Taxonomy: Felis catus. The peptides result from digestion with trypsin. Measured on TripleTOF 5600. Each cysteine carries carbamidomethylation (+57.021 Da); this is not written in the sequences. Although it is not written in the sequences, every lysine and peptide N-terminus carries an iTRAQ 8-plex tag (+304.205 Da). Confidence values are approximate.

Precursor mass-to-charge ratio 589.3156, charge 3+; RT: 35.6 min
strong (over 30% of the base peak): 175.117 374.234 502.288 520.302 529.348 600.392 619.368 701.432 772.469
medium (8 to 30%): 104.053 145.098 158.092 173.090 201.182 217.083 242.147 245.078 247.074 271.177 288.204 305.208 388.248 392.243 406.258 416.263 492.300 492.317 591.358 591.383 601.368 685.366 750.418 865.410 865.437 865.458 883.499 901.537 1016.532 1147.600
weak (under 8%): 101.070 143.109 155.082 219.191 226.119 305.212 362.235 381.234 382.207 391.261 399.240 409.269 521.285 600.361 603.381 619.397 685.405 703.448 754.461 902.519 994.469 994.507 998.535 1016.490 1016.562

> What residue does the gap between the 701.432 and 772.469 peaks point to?
Peak-to-peak difference 71.037; matches alanine (A), residue mass 71.037.

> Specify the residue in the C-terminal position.
Arginine [R].

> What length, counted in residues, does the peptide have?
Number of residues: 13.

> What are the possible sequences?
SQVMDEATALQLR
Conf.: very strong

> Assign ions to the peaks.
101.070 imm Q | 104.053 imm M | 158.092 y1-NH3 | 175.117 y1 | 217.083 int. DE-CO | 245.078 int. DE | 247.074 int. MD | 271.177 y2-NH3 | 288.204 y2 | 305.212 whole tag | 392.243 b1 | 399.240 y3-NH3 | 416.263 y3 | 492.300 a2 | 502.288 b2-H2O | 520.302 b2 | 529.348 y4 | 591.383 a3 | 600.392 y5 | 601.368 b3-H2O | 619.368 b3 | 701.432 y6 | 750.418 b4 | 754.461 y7-H2O | 772.469 y7 | 865.437 b5 | 883.499 y8-H2O | 994.469 b6 | 998.535 y9-H2O | 1016.532 y9 | 1147.600 y10

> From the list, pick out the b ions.
b1, b2, b3, b4, b5 and b6.